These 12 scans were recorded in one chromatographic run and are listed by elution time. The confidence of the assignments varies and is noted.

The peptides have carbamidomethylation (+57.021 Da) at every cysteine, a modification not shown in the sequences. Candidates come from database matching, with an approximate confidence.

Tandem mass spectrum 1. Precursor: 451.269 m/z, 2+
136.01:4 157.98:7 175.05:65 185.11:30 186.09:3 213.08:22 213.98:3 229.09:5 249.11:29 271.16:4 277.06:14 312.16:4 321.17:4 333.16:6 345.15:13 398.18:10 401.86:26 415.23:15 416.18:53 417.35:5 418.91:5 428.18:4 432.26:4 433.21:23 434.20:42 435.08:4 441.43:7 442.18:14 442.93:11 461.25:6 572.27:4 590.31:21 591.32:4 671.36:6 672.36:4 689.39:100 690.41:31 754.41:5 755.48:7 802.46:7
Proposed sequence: VLVEKGEK
Assignment confidence: 0.95
Explained intensity: 48%; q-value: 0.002; Precursor neutral mass: 900.523 Da
Peak labels:
689.39 → y6
690.41 → y6 isotope
185.11 → a2
401.86 → y7++
213.08 → b2
590.31 → y5
442.18 → prec-H2O++
345.15 → y6++
755.48 → b7
802.46 → y7
461.25 → y4
671.36 → y6-H2O
333.16 → y3
591.32 → y5 isotope
572.27 → y5-H2O
312.16 → b3

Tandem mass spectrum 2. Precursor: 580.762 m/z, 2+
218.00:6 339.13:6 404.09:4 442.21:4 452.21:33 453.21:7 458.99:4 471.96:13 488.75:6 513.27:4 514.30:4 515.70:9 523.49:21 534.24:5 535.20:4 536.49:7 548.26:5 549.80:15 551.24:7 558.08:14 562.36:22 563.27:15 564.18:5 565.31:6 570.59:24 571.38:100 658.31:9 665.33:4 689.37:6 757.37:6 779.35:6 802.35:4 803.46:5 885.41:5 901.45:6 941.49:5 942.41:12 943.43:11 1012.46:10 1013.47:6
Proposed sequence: GCWVTDHTGK
Assignment confidence: 0.70
Precursor neutral mass: 1159.509 Da
Peak labels:
571.38 → prec-H2O++
658.31 → y6
757.37 → y7
218.00 → b2
404.09 → b3
442.21 → y4

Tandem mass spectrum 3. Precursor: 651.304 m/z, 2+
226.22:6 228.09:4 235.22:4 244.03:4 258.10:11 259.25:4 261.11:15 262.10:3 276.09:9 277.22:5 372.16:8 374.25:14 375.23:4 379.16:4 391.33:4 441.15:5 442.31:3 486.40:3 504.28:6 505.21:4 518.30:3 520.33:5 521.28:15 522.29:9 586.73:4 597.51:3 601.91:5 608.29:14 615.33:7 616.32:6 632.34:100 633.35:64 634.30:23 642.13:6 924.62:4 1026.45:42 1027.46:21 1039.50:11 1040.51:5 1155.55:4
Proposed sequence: VYDYDRVDEK
Assignment confidence: 0.95
Explained intensity: 30%; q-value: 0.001; Precursor neutral mass: 1300.593 Da
Peak labels:
1026.45 → b8
1027.46 → b8 isotope
374.25 → y3-NH3
1039.50 → y8
258.10 → y2-H2O
276.09 → y2
1040.51 → y8 isotope
601.91 → y9++
520.33 → y8++
235.22 → a2
924.62 → y7
1155.55 → b9
391.33 → y3
375.23 → y3-NH3 isotope

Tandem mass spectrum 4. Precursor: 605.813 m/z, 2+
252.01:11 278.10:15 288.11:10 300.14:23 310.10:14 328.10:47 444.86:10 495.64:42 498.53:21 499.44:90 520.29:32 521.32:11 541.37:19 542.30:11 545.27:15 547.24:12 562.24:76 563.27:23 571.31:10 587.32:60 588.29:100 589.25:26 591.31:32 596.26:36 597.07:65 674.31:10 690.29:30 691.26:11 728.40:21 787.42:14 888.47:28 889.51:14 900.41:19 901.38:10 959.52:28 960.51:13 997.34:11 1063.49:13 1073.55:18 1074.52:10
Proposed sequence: HNATIEGAEIR
Assignment confidence: 0.95
Explained intensity: 27%; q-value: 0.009; Precursor neutral mass: 1209.611 Da
Peak labels:
597.07 → prec-H2O++
520.29 → b5-NH3
959.52 → y9
888.47 → y8
1073.55 → y10
545.27 → y5
889.51 → y8 isotope
787.42 → y7
960.51 → y9 isotope
252.01 → b2
521.32 → b5-NH3 isotope
444.86 → y8++
674.31 → y6
288.11 → y2
1074.52 → y10 isotope

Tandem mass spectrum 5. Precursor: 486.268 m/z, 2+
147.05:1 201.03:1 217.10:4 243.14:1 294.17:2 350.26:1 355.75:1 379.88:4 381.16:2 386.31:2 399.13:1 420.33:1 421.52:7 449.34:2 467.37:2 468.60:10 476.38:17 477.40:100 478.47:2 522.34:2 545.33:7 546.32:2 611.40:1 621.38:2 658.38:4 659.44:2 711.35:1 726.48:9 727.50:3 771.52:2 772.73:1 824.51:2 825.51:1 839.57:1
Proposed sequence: EALINHFK
Assignment confidence: 0.90
Explained intensity: 59%; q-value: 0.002; Precursor neutral mass: 970.521 Da
Peak labels:
477.40 → prec-H2O++
545.33 → y4
658.38 → y5
771.52 → y6
824.51 → y7-H2O
294.17 → y2
546.32 → y4 isotope
659.44 → y5 isotope

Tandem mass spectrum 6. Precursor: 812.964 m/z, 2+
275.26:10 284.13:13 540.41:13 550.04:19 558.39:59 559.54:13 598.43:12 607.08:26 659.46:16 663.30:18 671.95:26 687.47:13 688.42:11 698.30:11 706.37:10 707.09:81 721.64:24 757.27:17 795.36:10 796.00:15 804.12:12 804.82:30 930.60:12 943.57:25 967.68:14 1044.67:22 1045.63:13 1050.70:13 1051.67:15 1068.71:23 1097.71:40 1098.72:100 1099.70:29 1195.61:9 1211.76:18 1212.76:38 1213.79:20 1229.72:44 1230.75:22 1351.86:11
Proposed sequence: not identified
Precursor neutral mass: 1623.913 Da

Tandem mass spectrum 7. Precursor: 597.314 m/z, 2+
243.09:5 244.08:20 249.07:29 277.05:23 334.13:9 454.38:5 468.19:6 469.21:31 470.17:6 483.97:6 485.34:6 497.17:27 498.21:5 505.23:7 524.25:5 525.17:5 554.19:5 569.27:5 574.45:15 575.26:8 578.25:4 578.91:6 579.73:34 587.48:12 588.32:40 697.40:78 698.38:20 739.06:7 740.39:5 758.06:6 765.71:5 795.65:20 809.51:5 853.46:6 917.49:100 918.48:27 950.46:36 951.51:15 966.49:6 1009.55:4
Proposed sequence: YIGYPLAGDPK
Assignment confidence: 0.70
Precursor neutral mass: 1192.613 Da
Peak labels:
917.49 → y9
697.40 → y7
588.32 → prec-H2O++
950.46 → b9
469.21 → a4
249.07 → a2
918.48 → y9 isotope
497.17 → b4
277.05 → b2
698.38 → y7 isotope
244.08 → y2
951.51 → b9 isotope
334.13 → b3
498.21 → b4 isotope

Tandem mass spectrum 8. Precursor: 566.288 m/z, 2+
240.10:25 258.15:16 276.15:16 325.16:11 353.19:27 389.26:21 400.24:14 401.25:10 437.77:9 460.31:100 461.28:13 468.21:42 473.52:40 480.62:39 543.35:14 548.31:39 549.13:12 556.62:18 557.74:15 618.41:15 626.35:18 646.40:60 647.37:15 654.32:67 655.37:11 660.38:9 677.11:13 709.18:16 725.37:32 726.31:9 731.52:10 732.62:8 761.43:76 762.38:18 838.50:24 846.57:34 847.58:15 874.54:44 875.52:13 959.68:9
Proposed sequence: EQLDWAIEK
Assignment confidence: 0.99
Explained intensity: 63%; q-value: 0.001; Precursor neutral mass: 1130.561 Da
Peak labels:
460.31 → y4
761.43 → y6
654.32 → b5-H2O
646.40 → y5
874.54 → y7
468.21 → b4-H2O
725.37 → b6-H2O
353.19 → b3-H2O
240.10 → b2-H2O
838.50 → b7-H2O
389.26 → y3
762.38 → y6 isotope
258.15 → b2
276.15 → y2
647.37 → y5 isotope
461.28 → y4 isotope
875.52 → y7 isotope
655.37 → b5-H2O isotope
437.77 → y7++

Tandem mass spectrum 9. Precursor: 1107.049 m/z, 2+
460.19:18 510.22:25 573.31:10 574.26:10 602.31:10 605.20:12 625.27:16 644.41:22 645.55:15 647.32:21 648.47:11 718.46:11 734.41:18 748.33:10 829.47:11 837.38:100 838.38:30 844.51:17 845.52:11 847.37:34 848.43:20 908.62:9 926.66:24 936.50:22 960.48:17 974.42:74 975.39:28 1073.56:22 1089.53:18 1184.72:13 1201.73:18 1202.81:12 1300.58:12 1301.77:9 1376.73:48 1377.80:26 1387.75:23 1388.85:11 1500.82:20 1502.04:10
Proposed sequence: ILDANADLSVQVHPDDTYAR
Assignment confidence: 0.99
Explained intensity: 55%; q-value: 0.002; Precursor neutral mass: 2212.083 Da
Peak labels:
837.38 → y7
974.42 → y8
1376.73 → b13
838.38 → y7 isotope
975.39 → y8 isotope
1377.80 → b13 isotope
510.22 → b5-NH3 or y4
1387.75 → y12
936.50 → y17++
1073.56 → y9
1500.82 → y13
625.27 → y5
1300.58 → y11
1388.85 → y12 isotope
1301.77 → y11 isotope

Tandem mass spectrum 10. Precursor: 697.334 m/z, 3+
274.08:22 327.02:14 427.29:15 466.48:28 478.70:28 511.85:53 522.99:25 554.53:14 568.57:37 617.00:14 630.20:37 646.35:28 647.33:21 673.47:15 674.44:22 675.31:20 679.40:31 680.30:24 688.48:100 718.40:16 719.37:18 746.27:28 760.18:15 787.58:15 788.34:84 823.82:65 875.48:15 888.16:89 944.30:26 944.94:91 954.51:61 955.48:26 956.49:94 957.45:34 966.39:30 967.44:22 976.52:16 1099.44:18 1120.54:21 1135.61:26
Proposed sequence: unidentified
Precursor neutral mass: 2088.980 Da

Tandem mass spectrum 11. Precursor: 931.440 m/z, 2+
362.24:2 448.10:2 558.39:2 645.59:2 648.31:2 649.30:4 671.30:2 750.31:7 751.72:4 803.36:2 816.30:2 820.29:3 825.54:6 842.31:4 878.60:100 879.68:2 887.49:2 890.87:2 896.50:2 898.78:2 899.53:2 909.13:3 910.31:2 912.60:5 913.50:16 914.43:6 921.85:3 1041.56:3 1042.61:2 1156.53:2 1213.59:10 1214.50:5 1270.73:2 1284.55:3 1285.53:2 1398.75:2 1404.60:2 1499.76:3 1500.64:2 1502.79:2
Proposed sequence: not identified
Precursor neutral mass: 1860.865 Da

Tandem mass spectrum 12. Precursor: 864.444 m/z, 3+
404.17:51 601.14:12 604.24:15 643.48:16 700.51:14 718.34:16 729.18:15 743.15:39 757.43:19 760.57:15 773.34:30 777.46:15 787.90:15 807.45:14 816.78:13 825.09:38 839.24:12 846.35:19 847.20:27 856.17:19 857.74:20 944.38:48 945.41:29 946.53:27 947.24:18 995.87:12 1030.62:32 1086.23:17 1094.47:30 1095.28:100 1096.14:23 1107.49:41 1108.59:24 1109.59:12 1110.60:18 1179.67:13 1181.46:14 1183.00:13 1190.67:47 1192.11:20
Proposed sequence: AKFPITNAEQLSLAYSPGVAEPCK
Assignment confidence: 0.90
Explained intensity: 30%; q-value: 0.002; Precursor neutral mass: 2590.310 Da
Peak labels:
404.17 → y3
944.38 → y9
1107.49 → y10
743.15 → b14++
1094.47 → b21++
945.41 → y9 isotope
1108.59 → y10 isotope
760.57 → y7
604.24 → y5

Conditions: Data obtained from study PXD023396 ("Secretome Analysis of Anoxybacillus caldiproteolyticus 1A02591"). This sample is of Thermaerobacillus caldiproteolyticus origin. Sample conditions: strain: 1A02591; material: culture supernatant (secretome); medium: casein medium (0.3% casein, 0.2% yeast extract, artificial seawater, pH 7.5); time: 12 h growth at 55°C; extract: TCA/acetone precipitated proteins, trypsin digest; genome: JAEILW000000000. Protein cleavage by trypsin. Instrument used: LTQ Orbitrap Elite. Fragmentation used: CID. Fragment tolerance: 0.5 m/z.